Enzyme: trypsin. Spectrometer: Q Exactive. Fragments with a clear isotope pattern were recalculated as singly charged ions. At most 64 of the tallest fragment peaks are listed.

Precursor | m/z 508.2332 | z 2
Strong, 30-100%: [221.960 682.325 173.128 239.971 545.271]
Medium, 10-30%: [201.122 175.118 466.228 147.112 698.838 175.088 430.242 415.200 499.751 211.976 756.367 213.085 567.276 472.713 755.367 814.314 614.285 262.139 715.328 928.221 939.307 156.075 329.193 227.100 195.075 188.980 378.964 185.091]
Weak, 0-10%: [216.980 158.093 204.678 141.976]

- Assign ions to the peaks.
  175.118 -> y1 | 329.193 -> y3 | 430.242 -> y4 | 545.271 -> y5 | 682.325 -> y6 | 415.200 -> y7++ | 472.713 -> y8++ | 158.093 -> y1-NH3 | 227.100 -> b4-H2O++

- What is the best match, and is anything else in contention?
  * ADFHDTPGR (99%)